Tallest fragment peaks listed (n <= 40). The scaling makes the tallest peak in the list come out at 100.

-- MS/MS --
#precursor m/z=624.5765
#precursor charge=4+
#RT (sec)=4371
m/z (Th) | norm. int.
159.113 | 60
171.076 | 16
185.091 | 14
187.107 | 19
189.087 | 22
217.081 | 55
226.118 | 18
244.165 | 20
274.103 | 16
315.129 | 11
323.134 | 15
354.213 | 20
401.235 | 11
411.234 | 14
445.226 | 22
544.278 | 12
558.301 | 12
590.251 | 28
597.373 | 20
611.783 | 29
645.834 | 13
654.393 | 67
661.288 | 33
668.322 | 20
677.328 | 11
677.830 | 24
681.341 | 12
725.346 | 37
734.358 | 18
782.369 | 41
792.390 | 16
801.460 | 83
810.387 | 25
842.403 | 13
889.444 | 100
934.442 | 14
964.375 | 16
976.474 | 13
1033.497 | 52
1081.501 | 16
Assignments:
801.460  y7
654.393  y6
782.369  b14-H2O^2
725.346  b13-H2O^2
611.783  b11-H2O^2
668.322  b12-H2O^2
354.213  int(PQK)
597.373  y5
244.165  y2
734.358  b13^2
411.234  int(GPQK)
934.442  b8-NH3
677.328  b12^2
401.235  y7^2
Match: QTQQRPPDMSALNNLFGPQKPK (prob. 90%)
Mods: none; Elemental formula: C108H175N33O33S; Monoisotopic mass: 2494.2751 Da; Precursor mass error: +0.7 ppm; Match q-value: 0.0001; Protein match: SCY1-like protein 2 (Scyl2, A0A0G2JVC2); Residues: 833-854

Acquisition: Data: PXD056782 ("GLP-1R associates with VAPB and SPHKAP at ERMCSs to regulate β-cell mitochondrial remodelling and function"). This sample is of Rattus norvegicus origin. Recorded for this sample: material: beta cell line (insulinoma cells); extract: anti-FLAG co-immunoprecipitate, on-bead tryptic digest. Proteolytic enzyme: trypsin. Setup: Q Exactive, HCD.